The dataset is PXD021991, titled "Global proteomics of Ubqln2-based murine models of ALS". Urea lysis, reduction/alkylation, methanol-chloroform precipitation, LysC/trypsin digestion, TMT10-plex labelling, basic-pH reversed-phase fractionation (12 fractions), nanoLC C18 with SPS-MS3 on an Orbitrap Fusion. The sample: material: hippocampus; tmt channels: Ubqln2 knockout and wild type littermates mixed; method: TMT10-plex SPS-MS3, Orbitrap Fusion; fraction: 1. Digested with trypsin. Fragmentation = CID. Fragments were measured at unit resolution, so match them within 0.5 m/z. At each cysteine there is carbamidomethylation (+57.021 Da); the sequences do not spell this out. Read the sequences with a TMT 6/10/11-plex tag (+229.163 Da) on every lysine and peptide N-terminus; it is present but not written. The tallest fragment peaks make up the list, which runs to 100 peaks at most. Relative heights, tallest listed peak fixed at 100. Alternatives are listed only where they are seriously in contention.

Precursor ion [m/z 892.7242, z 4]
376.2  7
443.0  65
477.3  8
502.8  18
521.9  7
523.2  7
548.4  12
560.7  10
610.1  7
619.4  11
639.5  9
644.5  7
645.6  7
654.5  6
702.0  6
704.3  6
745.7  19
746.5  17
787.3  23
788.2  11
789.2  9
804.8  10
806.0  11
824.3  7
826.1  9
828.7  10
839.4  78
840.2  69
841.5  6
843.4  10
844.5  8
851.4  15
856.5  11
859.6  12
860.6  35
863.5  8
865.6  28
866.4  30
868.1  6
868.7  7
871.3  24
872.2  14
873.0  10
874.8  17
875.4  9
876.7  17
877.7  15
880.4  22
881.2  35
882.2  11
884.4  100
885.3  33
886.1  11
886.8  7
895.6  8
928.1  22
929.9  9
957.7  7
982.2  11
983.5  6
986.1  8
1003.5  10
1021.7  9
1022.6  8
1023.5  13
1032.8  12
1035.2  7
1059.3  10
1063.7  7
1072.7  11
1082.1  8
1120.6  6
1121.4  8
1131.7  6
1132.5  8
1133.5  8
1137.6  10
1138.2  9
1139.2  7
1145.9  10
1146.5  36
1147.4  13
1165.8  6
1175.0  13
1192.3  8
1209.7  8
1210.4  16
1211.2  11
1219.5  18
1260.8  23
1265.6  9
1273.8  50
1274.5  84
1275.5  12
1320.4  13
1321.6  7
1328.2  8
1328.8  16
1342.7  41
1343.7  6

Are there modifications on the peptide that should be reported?
Modifications to report: none.

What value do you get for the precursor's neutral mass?
That works out to 3566.868 Da: (m/z − 1.00728) × 4.

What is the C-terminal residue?
Lysine, symbol K.

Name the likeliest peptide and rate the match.
YEALREEVSPSPLSSSTVEGAQHPPAAATK (very high)

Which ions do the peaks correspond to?
884.4 [y7+], 1274.5 [b22++], 443.0 [y7++], 1342.7 [b23++], 1146.5 [b19++], 885.3 [y7+ iso1], 787.3 [y6+], 1219.5 [b8+], 1175.0 [y22++ or b20++], 548.4 [y3+], 788.2 [y6+ iso1], 619.4 [y4+], 1003.5 [y8-H2O+], 560.7 [b7++], 1021.7 [y8+], 1132.5 [y9-NH3+], 477.3 [y2+], 376.2 [y1+], 1120.6 [b7+]

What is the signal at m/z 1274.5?
The ion observed at m/z 1274.5 is b22++. It represents the first 22 residues (YEALREEVSPSPLSSSTVEGAQ), charge 2+.

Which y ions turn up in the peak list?
y1, y2, y3, y4, y6, y7 and y8.